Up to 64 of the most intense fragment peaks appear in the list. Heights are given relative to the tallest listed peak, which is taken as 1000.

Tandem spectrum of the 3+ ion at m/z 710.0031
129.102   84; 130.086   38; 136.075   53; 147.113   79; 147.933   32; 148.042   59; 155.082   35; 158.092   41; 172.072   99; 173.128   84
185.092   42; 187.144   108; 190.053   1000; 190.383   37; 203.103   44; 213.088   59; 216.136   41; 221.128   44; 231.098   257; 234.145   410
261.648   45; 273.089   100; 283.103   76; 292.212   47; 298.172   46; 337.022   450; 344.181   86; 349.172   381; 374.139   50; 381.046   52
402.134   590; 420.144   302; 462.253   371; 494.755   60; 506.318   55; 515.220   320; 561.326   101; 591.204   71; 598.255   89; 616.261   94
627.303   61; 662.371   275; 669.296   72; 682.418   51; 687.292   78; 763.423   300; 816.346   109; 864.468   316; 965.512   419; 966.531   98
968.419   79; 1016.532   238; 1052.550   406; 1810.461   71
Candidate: [+42.0106]-M[+15.9949]TEITAEGNASTTTTVIDSK (confident)
Formula: C86H146N22O38S | Calculated mass: 2126.9889 Da | Precursor error: -0.7 ppm | Explained intensity: 73% | Protein: Triadin (TRDN, Q13061) | Location: 1-20 | Species: Homo sapiens | Precursor neutral mass: 2126.987 Da
Peaks accounted for: 129.10 -> y1-H2O | 130.09 -> y1-NH3 | 147.11 -> y1 | 172.07 -> internal GN | 185.09 -> internal TT-H2O | 190.05 -> b1 | 203.10 -> internal TT | 213.09 -> internal TE-H2O | 216.14 -> y2-H2O | 231.10 -> internal TE | 234.15 -> y2 | 273.09 -> b2-H2O | 344.18 -> internal TEI | 349.17 -> y3 | 402.13 -> b3-H2O | 420.14 -> b3 | 462.25 -> y4 | 515.22 -> b4-H2O | 561.33 -> y5 | 616.26 -> b5-H2O | 662.37 -> y6 | 763.42 -> y7 | 816.35 -> b7-H2O | 864.47 -> y8 | 965.51 -> y9 | 1052.55 -> y10

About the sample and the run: This one is from Homo sapiens. Cleaved with trypsin. Fragmentation | HCD.